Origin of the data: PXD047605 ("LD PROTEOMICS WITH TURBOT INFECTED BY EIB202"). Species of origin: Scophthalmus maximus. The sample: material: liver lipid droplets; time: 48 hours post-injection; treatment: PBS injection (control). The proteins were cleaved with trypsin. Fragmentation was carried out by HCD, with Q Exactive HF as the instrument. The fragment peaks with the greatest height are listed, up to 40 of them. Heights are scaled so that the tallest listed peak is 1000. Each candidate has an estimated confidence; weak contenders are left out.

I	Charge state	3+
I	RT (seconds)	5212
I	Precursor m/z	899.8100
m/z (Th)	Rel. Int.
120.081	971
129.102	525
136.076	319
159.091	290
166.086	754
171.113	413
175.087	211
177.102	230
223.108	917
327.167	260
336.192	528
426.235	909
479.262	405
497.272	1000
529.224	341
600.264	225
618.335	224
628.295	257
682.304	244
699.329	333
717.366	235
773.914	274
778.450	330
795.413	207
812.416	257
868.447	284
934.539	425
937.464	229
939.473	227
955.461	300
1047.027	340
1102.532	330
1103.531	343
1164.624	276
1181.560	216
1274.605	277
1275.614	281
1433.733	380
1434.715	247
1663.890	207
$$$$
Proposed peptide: TGPAVAPLAGVTEAESLVADNEVAVIGF
Posterior probability: 0.90
Modifications: none
Precursor mass error: +6.4 ppm
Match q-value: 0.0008
Measured neutral mass: 2696.408 Da
Cleavage: one end was not made by the enzyme
Order taken from the database: T1-A4, P7-A9, G10-V11, T12-E13, A14-V18, A19-V25
What each peak is:
mz,ion
166.086,y1 +F
223.108,y2 +G
336.192,y3 +I
327.167,b4
426.235,b5 +V
497.272,b6 +A
778.450,b9 +PLA
934.539,b11 +GV
1164.624,b13 +TE
1663.890,b18
479.262,b6-18
1433.733,b16-18
171.113,internal AV
120.081,imm F